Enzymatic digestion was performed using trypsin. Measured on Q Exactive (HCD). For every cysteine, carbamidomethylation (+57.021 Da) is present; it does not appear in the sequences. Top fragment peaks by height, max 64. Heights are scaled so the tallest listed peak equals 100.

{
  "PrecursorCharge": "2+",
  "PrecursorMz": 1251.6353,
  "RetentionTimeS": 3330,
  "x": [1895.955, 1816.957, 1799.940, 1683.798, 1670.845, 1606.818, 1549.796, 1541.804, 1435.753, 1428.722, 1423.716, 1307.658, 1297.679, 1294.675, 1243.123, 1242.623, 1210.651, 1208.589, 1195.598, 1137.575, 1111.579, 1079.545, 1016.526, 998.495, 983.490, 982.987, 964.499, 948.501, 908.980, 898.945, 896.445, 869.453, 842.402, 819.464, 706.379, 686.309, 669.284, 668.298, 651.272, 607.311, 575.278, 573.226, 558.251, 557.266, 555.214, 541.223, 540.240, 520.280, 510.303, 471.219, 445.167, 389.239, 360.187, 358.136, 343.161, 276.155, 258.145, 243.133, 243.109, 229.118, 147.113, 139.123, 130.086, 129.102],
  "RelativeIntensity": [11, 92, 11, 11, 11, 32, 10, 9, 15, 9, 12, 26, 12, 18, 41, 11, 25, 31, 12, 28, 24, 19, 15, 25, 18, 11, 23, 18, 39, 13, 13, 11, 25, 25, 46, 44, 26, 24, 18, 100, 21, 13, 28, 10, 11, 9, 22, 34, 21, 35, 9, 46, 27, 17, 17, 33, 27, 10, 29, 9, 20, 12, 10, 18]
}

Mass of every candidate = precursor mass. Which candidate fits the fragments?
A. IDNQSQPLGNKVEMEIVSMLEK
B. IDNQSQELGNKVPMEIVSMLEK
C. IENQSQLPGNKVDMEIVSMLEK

Choice A, IDNQSQPLGNKVEMEIVSMLEK.

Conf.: 0.99
Peaks accounted for: y1-H2O at 129.102, y1-NH3 at 130.086, y1 at 147.113, b2 at 229.118, int(NQ) at 243.109, int(EI) at 243.133, y2-H2O at 258.145, y2 at 276.155, b3 at 343.161, int(DNQ) at 358.136, y3 at 389.239, int(DNQS) at 445.167, b4 at 471.219, int(PLGNK) at 510.303, y4 at 520.280, b5-H2O at 540.240, b5-NH3 at 541.223, b5 at 558.251, y5 at 607.311, b6-H2O at 668.298, b6-NH3 at 669.284, b6 at 686.309, y6 at 706.379, y7 at 819.464, b15++ at 842.402, b8 at 896.445, b16++ at 898.945, y16++ at 908.980, y8 at 948.501, y17-NH3++ at 964.499, b18-H2O++ at 982.987, b18-NH3++ at 983.490, y18++ at 1016.526, y9 at 1079.545, y20++ at 1137.575, b11 at 1195.598, y10 at 1208.589, prec-H2O++ at 1242.623, prec-NH3++ at 1243.123, b12 at 1294.675, y11 at 1307.658, b13 at 1423.716, y12 at 1435.753, y13 at 1549.796, y14 at 1606.818, b15 at 1683.798, y16-NH3 at 1799.940, y16 at 1816.957, b17 at 1895.955